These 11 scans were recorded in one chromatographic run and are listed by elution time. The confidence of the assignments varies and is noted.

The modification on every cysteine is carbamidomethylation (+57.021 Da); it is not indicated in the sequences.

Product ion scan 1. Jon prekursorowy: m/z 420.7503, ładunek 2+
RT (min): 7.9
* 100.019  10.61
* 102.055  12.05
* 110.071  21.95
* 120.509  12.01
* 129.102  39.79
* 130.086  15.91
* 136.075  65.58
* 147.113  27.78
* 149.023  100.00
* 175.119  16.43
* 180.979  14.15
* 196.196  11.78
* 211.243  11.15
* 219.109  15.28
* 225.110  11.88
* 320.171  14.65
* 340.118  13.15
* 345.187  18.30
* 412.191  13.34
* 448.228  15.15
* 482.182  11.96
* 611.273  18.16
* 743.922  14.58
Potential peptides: not identified

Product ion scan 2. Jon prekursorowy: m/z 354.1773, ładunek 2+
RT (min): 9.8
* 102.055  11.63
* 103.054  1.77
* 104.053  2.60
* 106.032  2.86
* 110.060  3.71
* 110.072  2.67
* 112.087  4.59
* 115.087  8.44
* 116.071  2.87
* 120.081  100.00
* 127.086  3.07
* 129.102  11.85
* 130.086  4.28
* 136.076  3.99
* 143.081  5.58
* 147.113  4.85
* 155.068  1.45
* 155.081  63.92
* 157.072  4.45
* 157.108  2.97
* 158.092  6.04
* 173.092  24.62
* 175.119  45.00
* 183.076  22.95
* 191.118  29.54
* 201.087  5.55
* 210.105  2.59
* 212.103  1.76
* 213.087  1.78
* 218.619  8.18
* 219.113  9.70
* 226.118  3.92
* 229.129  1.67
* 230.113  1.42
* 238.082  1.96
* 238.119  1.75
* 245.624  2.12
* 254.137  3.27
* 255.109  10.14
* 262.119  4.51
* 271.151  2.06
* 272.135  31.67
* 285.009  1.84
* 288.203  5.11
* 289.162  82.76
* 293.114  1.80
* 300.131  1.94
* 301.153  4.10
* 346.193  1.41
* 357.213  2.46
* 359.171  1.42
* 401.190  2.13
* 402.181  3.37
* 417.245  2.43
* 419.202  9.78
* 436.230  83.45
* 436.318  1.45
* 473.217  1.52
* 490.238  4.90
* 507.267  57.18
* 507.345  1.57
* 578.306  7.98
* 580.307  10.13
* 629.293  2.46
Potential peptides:
1. EAAFGGR (0.25)
2. EAAGFGR (0.05)
Ions assigned for the leading candidate: y1 = 175.119, y3 = 289.162, y4 = 436.230, y4++ = 218.619, y5 = 507.267, y5++ = 254.137, y6 = 578.306, b2 = 201.087, y1-H2O = 157.108, y1-NH3 = 158.092, y3-H2O = 271.151, y3-NH3 = 272.135, y4-NH3 = 419.202, y4-NH3++ = 210.105, y5-NH3 = 490.238, y5-NH3++ = 245.624, b2-H2O = 183.076, a1 = 102.055, a2 = 173.092, int. AA-CO = 115.087, int. AA = 143.081, int. AF-CO = 191.118, int. AF = 219.113, int. FGG = 262.119, imm. R-NH3 = 112.087, imm. F = 120.081

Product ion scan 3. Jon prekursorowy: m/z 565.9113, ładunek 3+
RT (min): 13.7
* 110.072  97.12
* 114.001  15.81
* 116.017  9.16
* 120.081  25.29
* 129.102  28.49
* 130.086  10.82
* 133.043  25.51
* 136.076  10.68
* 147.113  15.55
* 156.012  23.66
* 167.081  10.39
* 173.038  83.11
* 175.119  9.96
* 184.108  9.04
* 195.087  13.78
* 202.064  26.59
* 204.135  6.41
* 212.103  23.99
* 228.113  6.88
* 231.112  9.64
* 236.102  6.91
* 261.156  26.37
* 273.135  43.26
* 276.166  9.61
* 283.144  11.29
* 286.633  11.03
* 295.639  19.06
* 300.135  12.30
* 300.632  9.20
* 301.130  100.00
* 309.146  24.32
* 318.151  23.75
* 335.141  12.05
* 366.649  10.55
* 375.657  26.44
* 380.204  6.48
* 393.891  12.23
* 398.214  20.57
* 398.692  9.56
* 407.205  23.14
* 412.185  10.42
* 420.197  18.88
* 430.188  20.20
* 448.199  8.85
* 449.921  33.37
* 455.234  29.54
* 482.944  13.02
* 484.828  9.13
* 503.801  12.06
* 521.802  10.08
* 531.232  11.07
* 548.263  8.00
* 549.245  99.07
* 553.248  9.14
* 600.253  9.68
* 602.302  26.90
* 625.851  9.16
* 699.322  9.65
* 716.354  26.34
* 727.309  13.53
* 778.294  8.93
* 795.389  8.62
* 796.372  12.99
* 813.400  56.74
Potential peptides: unidentified

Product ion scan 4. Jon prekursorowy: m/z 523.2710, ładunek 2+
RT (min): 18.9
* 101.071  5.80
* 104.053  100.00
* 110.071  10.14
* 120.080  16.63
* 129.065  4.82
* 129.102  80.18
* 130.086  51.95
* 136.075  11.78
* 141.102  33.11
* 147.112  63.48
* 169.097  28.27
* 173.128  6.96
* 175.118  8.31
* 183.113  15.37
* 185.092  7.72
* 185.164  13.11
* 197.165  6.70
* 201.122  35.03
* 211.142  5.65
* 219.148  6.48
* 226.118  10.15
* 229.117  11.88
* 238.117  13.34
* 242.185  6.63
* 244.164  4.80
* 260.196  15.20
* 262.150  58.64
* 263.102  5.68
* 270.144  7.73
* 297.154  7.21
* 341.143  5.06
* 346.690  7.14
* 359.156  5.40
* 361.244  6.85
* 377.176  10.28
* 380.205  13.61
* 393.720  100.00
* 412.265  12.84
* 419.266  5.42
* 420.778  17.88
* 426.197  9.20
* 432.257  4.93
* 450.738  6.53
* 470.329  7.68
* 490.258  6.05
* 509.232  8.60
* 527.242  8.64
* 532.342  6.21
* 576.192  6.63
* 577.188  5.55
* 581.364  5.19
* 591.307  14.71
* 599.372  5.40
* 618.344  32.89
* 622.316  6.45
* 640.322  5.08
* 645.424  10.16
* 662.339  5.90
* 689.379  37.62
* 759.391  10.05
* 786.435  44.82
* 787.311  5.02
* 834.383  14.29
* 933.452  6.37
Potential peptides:
1. AGMPAGAETIK (0.95)
Precursor error: +0.1 ppm
Order not fixed by the main ion series: A1-G2, G6-E8
Ions assigned: y1 = 147.112, y2 = 260.196, y3 = 361.244, y6 = 618.344, y7 = 689.379, y8 = 786.435, y8++ = 393.720, b2 = 129.065, y1-H2O = 129.102, y1-NH3 = 130.086, y2-H2O = 242.185, a2 = 101.071, int. PA-CO = 141.102, int. PA = 169.097, int. PAG = 226.118, int. PAGA = 297.154, int. GAET = 359.156, int. PAGAE = 426.197, int. PAGAET = 527.242, imm. M = 104.053

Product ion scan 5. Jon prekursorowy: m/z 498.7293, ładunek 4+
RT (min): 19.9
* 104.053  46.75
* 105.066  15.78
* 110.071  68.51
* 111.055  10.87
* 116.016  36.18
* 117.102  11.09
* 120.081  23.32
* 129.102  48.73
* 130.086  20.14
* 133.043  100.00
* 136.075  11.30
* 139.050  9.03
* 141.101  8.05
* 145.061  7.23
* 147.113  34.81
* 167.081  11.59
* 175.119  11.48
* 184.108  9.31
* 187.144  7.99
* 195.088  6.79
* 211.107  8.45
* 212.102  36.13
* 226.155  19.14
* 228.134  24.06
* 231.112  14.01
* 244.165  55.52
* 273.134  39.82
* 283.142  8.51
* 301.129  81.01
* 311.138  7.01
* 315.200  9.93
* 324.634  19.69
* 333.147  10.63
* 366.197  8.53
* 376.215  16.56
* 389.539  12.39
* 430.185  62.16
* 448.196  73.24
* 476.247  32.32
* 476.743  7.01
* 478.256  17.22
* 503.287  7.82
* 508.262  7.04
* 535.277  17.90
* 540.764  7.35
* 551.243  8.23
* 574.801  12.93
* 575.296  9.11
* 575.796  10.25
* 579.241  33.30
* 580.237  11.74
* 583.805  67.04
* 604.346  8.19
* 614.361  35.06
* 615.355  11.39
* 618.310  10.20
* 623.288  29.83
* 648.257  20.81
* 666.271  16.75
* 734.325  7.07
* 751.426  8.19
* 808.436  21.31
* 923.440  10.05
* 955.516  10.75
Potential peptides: unassigned

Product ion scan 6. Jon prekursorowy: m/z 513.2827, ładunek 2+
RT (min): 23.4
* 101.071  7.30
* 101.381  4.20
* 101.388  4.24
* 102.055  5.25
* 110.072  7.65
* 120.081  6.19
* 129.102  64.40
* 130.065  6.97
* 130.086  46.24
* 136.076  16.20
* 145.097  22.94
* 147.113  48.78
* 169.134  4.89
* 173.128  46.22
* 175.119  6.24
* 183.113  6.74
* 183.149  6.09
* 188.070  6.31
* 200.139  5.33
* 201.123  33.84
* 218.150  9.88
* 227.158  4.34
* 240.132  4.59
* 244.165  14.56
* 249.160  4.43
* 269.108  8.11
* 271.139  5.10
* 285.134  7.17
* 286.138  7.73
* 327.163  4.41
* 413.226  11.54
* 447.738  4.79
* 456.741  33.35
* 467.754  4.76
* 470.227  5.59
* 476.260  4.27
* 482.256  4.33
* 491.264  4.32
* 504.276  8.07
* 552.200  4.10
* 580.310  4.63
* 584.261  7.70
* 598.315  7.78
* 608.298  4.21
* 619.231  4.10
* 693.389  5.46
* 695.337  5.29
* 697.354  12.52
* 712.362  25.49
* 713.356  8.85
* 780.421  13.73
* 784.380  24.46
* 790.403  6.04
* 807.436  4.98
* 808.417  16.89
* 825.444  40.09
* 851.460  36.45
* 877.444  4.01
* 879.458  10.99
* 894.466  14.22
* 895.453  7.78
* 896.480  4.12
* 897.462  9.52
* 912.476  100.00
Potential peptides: unassigned

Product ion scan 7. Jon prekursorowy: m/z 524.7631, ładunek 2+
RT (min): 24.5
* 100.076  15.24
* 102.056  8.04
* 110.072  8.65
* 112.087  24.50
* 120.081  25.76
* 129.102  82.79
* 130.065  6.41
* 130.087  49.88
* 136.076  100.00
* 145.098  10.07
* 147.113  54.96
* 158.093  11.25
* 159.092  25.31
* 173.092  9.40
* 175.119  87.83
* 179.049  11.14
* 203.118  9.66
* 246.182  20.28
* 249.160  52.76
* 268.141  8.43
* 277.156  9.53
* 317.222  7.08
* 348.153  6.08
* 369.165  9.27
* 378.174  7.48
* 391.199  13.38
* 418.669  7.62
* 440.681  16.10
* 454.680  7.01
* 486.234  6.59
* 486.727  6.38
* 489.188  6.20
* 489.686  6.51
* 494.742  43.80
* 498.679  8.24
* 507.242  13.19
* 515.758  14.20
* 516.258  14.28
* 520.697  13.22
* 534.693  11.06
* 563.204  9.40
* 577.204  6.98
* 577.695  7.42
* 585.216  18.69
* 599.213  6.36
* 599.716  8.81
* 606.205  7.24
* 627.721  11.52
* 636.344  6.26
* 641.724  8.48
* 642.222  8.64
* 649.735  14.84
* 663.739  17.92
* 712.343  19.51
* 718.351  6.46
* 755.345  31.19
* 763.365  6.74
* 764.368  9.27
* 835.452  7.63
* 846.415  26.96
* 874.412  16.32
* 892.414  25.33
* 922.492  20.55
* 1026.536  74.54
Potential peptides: not identified

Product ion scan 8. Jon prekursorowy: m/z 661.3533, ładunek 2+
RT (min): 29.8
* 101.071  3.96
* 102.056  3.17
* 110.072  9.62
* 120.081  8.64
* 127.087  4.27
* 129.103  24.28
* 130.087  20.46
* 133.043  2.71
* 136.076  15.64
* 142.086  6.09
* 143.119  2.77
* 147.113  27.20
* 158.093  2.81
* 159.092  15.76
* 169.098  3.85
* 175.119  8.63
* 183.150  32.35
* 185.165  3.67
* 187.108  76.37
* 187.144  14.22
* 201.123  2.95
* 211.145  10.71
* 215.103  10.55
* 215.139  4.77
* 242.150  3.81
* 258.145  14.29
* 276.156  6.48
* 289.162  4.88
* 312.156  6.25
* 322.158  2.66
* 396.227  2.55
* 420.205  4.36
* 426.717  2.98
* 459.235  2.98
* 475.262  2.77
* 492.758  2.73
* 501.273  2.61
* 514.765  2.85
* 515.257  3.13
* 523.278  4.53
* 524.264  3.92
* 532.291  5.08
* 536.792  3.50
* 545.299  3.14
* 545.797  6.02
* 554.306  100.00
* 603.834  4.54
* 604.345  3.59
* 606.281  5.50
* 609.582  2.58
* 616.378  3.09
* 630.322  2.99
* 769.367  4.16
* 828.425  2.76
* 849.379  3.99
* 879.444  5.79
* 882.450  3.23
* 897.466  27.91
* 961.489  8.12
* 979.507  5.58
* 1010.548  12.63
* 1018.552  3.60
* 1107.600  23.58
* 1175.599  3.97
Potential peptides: none found

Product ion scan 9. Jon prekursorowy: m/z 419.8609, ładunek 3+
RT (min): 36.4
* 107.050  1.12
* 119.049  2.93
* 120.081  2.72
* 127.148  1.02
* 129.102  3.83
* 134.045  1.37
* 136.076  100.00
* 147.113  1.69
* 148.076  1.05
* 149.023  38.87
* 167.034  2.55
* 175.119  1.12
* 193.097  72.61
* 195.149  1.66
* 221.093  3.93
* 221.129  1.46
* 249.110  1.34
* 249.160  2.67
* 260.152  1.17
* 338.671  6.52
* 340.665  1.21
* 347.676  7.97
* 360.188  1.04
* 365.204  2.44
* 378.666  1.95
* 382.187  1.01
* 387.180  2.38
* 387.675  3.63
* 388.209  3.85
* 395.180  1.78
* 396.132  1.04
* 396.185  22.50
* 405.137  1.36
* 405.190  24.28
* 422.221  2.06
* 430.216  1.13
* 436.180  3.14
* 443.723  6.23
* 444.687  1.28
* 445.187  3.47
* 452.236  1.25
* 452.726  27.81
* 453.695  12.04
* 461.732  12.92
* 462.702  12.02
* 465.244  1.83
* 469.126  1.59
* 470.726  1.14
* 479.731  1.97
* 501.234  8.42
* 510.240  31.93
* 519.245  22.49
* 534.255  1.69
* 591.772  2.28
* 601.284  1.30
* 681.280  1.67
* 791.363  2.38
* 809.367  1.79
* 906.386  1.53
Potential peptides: unknown

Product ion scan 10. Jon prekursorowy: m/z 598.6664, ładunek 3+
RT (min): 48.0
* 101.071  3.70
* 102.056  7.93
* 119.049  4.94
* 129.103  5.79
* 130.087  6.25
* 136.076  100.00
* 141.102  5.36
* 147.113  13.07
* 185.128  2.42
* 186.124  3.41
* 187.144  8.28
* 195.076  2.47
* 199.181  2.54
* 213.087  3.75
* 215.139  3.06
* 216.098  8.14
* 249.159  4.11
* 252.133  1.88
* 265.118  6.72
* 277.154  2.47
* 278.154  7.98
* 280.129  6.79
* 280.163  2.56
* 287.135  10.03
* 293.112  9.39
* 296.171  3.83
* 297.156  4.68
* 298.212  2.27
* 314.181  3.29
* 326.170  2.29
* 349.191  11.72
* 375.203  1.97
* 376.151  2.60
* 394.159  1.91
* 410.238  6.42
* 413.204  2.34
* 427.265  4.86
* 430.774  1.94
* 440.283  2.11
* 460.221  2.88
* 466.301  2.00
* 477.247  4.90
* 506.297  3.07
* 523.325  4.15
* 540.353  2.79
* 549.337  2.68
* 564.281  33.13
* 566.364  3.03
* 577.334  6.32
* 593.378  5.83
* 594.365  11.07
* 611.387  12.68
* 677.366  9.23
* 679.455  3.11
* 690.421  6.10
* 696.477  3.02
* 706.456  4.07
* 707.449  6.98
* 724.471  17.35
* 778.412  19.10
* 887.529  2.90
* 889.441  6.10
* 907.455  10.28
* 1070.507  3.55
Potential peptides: unassigned

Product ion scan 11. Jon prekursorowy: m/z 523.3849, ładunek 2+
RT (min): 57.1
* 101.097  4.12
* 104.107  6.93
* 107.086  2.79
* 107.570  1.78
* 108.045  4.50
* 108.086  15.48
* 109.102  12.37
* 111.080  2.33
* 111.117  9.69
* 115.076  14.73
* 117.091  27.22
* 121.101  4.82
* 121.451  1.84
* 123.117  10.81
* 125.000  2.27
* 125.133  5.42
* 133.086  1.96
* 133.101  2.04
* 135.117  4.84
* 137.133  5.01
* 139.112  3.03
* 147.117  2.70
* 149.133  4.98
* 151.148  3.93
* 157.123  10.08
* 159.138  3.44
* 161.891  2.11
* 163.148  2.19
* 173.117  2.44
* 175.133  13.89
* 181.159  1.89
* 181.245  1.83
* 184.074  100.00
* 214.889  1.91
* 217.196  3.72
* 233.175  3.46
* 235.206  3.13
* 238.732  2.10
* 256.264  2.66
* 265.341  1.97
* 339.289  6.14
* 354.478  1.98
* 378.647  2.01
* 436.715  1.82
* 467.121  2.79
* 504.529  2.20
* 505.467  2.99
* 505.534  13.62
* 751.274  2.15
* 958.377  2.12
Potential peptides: unidentified

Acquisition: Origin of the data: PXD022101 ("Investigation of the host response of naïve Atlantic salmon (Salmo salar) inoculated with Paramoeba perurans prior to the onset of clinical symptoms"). Species of origin: Salmo salar. Conditions of this sample: material: blood serum. Digest: trypsin. The spectra come from Q Exactive, and fragmentation was by HCD.